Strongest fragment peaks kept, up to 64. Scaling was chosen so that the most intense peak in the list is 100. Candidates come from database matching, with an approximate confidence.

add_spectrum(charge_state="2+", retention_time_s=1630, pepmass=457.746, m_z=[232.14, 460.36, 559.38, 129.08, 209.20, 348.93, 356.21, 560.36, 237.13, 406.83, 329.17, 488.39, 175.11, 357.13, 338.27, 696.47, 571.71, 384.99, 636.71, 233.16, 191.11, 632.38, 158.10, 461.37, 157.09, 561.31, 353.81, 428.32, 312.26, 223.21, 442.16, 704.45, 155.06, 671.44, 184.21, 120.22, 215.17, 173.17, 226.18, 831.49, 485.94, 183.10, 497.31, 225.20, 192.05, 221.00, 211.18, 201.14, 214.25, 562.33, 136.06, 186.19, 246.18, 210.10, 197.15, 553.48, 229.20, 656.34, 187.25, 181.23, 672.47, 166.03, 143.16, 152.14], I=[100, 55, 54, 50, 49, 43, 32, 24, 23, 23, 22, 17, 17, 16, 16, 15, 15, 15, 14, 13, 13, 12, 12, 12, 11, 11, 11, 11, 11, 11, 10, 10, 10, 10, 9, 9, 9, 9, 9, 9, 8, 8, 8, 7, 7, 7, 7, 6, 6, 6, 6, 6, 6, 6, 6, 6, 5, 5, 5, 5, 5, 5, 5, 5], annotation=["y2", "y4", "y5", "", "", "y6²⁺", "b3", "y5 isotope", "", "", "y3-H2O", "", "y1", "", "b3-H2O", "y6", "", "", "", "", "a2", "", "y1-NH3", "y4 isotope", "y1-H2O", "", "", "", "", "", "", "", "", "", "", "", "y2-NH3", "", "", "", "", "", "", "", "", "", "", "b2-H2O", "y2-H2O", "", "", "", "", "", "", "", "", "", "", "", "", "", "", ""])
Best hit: FAHVLDGR
Assignment confidence: 0.99
Calculated monoisotopic mass: 913.4770 Da
Bonds covered: 5 of 7
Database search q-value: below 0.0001
Residues whose order the peaks leave open: F1-A2, L5-D6

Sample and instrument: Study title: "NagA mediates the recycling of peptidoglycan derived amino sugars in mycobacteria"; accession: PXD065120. Sample: Mycolicibacterium smegmatis. Sample details: material: whole cells; medium: Middlebrook 7H9; time: mid-exponential phase (OD600 0.8); genotype: wild type. Digestion enzyme: trypsin. The instrument in this experiment was Orbitrap Fusion. Fragment tolerance: 0.5 m/z.